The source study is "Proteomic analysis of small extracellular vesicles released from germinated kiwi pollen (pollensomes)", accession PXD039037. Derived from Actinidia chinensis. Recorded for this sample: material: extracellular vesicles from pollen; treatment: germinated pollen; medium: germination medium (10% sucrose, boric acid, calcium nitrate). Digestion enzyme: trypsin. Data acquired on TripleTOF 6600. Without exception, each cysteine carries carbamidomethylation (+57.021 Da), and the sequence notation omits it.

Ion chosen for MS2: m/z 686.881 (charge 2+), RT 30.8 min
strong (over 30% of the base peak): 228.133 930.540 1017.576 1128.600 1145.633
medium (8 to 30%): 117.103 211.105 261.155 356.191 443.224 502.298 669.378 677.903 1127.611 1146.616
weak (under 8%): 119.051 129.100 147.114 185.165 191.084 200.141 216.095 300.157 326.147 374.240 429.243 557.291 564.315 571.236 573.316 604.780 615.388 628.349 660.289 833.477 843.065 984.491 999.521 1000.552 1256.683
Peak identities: 147.114: y1, 261.155: y2, 374.240: y3, 502.298: y4, 615.388: y5, 833.477: y7, 930.540: y8, 1017.576: y9, 1145.633: y10, 573.316: y10(2+), 228.133: b2, 356.191: b3, 443.224: b4, 999.521: b9, 129.100: y1-H2O, 1000.552: y9-NH3, 1127.611: y10-H2O, 1128.600: y10-NH3, 564.315: y10-H2O(2+), 1256.683: y11-NH3, 628.349: y11-H2O(2+), 211.105: b2-NH3, 200.141: a2
Candidate peptides:
1. VQQSPFALQINK	very strong
Mods: none
Chemical formula: C62H101N17O18
Calculated mass: 1371.7510 Da
Neutral mass: 1371.747 Da
Order taken from the database: V1-Q2, F6-A7